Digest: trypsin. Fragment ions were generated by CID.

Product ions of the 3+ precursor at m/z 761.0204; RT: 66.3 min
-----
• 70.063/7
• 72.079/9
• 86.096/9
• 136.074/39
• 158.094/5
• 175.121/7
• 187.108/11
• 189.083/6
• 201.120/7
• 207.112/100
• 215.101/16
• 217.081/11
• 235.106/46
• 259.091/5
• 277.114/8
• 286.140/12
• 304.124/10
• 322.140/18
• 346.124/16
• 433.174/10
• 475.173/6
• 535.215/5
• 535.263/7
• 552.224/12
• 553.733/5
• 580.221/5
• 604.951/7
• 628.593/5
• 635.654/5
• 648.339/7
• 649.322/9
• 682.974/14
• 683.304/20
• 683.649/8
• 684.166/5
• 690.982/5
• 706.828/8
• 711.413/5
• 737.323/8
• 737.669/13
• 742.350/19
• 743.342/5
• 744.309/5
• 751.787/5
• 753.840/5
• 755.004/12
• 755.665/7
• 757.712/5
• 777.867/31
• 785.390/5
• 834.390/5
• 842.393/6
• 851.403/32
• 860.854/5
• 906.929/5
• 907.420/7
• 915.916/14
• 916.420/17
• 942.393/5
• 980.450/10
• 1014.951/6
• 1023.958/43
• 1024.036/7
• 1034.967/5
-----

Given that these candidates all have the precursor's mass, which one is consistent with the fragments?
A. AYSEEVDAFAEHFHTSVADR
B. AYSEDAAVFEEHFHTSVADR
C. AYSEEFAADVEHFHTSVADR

Answer: C

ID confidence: 0.90
Matched peaks: 72.079: immonium V | 136.074: immonium Y | 158.094: y(1)-17 | 175.121: y(1) | 187.108: int(SV) | 207.112: a(2) | 215.101: int(DV) | 217.081: int(SE) | 235.106: b(2) | 259.091: int(EE) | 286.140: int(ADV) | 304.124: b(3)-18 | 322.140: b(3) | 346.124: int(SEE) | 433.174: b(4)-18 | 535.263: y(9)^2 | 580.221: b(5) | 648.339: y(6) | 649.322: y(11)^2 | 682.974: y(18)^3 | 683.304: y(18)^3 iso1 | 706.828: y(12)^2 | 742.350: y(13)^2 | 755.004: parent-18^3 | 777.867: y(14)^2 | 785.390: y(7) | 842.393: y(15)-18^2 | 851.403: y(15)^2 | 906.929: y(16)-18^2 | 907.420: y(16)-17^2 | 915.916: y(16)^2 | 916.420: y(16)^2 iso1 | 980.450: y(17)^2 | 1014.951: y(18)-18^2 | 1023.958: y(18)^2